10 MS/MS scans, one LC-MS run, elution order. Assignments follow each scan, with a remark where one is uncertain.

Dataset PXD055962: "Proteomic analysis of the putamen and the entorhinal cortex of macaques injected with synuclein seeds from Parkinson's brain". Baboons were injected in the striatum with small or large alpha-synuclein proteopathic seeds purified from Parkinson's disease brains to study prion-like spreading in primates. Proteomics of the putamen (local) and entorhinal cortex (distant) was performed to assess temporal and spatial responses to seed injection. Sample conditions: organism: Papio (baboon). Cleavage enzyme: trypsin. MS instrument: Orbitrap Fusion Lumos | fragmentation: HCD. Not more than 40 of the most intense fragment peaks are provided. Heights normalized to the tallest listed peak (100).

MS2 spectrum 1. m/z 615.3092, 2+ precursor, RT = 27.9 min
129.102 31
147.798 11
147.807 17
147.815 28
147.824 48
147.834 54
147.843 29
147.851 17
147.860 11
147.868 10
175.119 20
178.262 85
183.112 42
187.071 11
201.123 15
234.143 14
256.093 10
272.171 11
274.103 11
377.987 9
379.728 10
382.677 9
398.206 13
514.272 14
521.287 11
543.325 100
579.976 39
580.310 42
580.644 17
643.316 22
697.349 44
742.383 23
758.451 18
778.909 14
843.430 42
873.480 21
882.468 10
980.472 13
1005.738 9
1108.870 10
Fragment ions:
175.119 y1 +R
272.171 y2 +P
514.272 y4 +NQ
643.316 y5 +E
742.383 y6 +V
843.430 y7 +T
187.071 b2 +GE
274.103 b3 +S
256.093 b3-H2O
Best candidate: GESLTVENQPR
Match confidence: firm
Elemental formula: C50H84N16O20
Bond coverage: 8 of 10
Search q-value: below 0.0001
Precursor neutral mass: 1228.604 Da
Residues the ladder does not order: G1-E2, N8-Q9

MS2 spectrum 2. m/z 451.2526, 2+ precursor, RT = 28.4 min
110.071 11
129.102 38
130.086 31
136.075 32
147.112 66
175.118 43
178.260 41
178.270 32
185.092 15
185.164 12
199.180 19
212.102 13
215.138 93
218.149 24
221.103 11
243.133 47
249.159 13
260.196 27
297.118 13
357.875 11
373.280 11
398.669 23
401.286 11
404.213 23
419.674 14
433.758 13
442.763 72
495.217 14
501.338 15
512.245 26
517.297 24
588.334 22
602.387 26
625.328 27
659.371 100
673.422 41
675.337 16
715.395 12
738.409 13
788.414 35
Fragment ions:
147.112 y1 +K
218.149 y2 +A
404.213 y4 +GE
517.297 y5 +L
588.334 y6 +A
659.371 y7 +A
788.414 y8 +E
243.133 b2 +LE
129.102 y1-H2O
130.086 y1-NH3
215.138 a2
Best candidate: LEAALGEAK
Match confidence: firm
Elemental formula: C39H68N10O14
Bond coverage: 7 of 8
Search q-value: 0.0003
Precursor neutral mass: 900.491 Da
Residues the ladder does not order: G6-E7

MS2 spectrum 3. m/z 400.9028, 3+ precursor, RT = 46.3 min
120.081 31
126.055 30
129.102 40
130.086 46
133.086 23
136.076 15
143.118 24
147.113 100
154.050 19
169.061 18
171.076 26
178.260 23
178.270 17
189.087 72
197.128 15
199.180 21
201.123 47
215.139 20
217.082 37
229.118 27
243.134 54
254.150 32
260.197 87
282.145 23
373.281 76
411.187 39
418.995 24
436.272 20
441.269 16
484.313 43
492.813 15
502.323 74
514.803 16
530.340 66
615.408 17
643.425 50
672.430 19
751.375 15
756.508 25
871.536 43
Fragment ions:
147.113 y1 +K
530.340 y4 +NIR
643.425 y5 +L
756.508 y6 +L
871.536 y7 +D
436.272 y7^2+
492.813 y8^2+ +I
217.082 b2 +SE
129.102 y1-H2O
130.086 y1-NH3
189.087 a2
Best candidate: SEIDLLNIRK
Match confidence: firm
Elemental formula: C52H93N15O17
Bond coverage: 6 of 9
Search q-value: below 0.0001
Precursor neutral mass: 1199.687 Da
Residues the ladder does not order: S1-E2, N7-R9

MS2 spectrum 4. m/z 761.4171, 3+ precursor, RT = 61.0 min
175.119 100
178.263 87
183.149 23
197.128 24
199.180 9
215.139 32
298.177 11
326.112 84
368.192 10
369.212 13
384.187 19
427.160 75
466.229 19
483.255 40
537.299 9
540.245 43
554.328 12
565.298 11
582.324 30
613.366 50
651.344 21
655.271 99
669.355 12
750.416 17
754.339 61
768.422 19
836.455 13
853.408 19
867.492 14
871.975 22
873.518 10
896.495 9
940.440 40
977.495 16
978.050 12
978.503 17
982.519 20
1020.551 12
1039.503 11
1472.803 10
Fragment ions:
613.366 y6
873.518 y8 +LF
1472.803 y13
836.455 y15^2+ +AQ
871.975 y16^2+ +A
1020.551 y19^2+ +SPI
215.139 a2
Best candidate: ELSPIAAQVDKEQLFPAAQVK
Match confidence: good
Elemental formula: C103H168N26O32
Bond coverage: 6 of 20
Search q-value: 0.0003
Precursor neutral mass: 2281.229 Da
Residues the ladder does not order: E1-L2, S3-I5, A7-Q8, V9-Q13, L14-F15, P16-K21

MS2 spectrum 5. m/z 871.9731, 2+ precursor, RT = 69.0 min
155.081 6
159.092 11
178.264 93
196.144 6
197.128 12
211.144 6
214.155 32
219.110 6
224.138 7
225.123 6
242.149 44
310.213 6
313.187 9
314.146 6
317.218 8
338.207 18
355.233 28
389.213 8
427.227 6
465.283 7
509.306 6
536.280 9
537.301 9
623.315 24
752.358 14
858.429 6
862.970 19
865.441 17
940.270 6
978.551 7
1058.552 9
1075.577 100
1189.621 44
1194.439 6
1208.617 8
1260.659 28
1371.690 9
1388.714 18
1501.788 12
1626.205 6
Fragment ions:
389.213 y4
536.280 y5 +F
623.315 y6 +S
752.358 y7 +E
865.441 y8 +L
1075.577 y10 +PI
1189.621 y11 +N
1260.659 y12 +A
1388.714 y13 +Q
1501.788 y14 +L
242.149 b2 +QL
355.233 b3 +L
1058.552 y10-NH3
1371.690 y13-NH3
224.138 b2-H2O
225.123 b2-NH3
338.207 b3-NH3
465.283 b4-H2O
537.301 b5-NH3
214.155 a2
862.970 precursor-H2O^2+
211.144 internal PI
313.187 internal LQA
314.146 internal QAN
427.227 internal LQAN
Best candidate: QLLQANPILESFGNAK
Match confidence: firm
Elemental formula: C78H127N21O24
Bond coverage: 10 of 15
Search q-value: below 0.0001
Precursor neutral mass: 1741.932 Da
Residues the ladder does not order: Q1-L2, P7-I8, G13-K16

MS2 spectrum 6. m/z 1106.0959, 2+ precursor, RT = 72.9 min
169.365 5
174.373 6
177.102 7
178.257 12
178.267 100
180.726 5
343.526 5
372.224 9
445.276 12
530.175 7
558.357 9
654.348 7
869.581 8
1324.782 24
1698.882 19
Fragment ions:
445.276 y4
558.357 y5 +I
869.581 y8 +VVL
1324.782 y12
1698.882 y16
654.348 internal PETQVV
Best candidate: LGAASLGSDDPETQVVLINAIK
Match confidence: tentative
Precursor neutral mass: 2210.177 Da

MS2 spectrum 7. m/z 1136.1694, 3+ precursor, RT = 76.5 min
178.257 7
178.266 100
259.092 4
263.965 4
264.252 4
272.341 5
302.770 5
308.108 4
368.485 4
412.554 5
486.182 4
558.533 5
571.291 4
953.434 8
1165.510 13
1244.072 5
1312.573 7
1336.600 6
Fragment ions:
953.434 y9
1165.510 y11 +PD
1312.573 y12 +F
1336.600 y22^2+
Best candidate: EAEEEFWYFQHPQPYIFPDSPGGTSYER
Match confidence: tentative
Precursor neutral mass: 3405.486 Da

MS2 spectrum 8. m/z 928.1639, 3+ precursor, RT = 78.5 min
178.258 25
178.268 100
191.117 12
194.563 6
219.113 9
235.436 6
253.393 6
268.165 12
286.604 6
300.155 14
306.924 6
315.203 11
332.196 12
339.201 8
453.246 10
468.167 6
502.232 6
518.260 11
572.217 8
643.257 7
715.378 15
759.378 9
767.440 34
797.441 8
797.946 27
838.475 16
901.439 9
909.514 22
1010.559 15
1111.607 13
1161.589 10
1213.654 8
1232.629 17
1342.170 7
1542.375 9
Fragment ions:
315.203 y3 +PAK
767.440 y9
838.475 y10 +A
909.514 y11 +A
1010.559 y12 +T
1111.607 y13 +T
219.113 b2 +AF
332.196 b3 +L
518.260 b5 +AD
1161.589 b12
1232.629 b13 +A
191.117 a2
268.165 internal APV
300.155 internal LAD
339.201 internal AAPV
453.246 internal PAAAAA
Best candidate: AFLADPSAFVAAAPVAATTTAAPAAAAAPAK
Match confidence: good
Elemental formula: C127H200N32O38
Bond coverage: 11 of 30
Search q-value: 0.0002
Precursor neutral mass: 2781.470 Da
Residues the ladder does not order: A1-F2, A4-D5, P6-A12, P14-T18, P23-A28, P29-K31

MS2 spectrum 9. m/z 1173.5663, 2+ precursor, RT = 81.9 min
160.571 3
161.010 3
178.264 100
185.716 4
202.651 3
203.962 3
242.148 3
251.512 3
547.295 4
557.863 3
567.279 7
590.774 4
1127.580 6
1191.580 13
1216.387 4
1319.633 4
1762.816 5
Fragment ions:
547.295 y5
1191.580 y11
1762.816 y16
242.148 b2 +QL
1127.580 y11-CH4SO
567.279 b5-NH3
Best candidate: QLENVLDDLDPESAM[+15.9949]LPAGFR
Match confidence: tentative
Precursor neutral mass: 2345.118 Da

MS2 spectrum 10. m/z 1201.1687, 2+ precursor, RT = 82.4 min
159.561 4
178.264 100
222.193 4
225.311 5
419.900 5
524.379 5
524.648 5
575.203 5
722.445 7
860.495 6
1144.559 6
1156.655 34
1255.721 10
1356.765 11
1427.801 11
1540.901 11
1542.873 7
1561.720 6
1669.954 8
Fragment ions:
1156.655 y11
1255.721 y12 +V
1356.765 y13 +T
1427.801 y14 +A
1540.901 y15 +L
Best candidate: TIIGSFNGALATVPVQDLGSTVIK
Match confidence: tentative
Precursor neutral mass: 2400.323 Da